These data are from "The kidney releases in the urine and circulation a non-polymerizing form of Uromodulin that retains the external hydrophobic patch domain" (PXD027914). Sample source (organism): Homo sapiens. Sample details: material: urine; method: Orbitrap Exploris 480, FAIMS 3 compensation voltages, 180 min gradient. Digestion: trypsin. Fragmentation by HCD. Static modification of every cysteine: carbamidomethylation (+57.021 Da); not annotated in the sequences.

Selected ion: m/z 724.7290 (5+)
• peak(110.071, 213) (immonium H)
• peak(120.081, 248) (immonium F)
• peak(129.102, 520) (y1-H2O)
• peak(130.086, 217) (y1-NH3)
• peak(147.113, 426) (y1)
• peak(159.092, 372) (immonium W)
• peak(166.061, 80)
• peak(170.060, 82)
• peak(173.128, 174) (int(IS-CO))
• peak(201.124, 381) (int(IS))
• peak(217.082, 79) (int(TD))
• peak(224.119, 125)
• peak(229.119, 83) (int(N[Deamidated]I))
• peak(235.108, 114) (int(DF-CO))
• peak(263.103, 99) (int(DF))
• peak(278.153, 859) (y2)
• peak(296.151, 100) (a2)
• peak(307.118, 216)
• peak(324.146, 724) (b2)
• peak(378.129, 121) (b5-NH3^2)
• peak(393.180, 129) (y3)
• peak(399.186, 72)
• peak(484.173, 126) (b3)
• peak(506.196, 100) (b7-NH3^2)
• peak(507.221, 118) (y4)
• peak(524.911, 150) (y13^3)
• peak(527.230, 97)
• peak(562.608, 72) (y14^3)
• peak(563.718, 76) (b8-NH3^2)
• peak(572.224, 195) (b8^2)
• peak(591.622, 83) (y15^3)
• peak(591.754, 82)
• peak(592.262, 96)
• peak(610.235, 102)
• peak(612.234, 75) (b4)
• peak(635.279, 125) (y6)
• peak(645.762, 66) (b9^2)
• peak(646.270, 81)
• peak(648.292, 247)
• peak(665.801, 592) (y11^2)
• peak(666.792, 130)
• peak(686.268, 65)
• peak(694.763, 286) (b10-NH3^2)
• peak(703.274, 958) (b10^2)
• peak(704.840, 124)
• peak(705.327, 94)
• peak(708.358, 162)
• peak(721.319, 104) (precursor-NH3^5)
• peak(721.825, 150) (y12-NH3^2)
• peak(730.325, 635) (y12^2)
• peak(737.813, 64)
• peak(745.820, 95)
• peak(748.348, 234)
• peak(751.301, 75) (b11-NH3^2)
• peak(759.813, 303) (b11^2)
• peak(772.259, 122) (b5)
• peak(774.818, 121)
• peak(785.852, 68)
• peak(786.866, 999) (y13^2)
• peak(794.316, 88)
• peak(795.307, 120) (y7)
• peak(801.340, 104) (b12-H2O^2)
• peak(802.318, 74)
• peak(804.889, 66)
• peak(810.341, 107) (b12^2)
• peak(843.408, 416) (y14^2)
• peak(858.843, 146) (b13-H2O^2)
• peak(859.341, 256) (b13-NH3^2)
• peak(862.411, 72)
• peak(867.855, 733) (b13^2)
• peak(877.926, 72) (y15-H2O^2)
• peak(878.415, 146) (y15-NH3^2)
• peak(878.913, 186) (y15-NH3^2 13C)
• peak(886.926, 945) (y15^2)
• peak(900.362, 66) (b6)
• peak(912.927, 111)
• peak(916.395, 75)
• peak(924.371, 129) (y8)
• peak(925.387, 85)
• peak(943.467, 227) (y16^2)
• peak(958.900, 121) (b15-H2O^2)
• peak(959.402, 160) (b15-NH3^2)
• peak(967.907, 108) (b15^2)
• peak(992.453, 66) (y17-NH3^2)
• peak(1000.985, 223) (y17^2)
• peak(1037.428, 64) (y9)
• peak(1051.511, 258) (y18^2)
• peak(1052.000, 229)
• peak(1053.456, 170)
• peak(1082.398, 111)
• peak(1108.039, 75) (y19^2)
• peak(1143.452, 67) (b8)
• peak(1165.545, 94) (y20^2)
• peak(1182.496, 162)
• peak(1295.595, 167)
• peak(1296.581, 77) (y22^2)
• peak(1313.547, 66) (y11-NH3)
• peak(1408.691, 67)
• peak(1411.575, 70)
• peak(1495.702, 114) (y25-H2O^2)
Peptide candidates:
1. WHCQCKQDFN[Deamidated]ITDISLLEHRLECGANDMK (very high, 99%)
Elemental formula: C152H235N45O50S4 | Calculated mass: 3618.6112 Da | Mass error: -0.7 ppm | Explained intensity: 79% | Bonds covered: 25 of 28 | Source protein: Uromodulin (UMOD, P07911) | Taxon: Homo sapiens | Order not fixed by the main ion series: W1-H2, H19-R20, G24-A25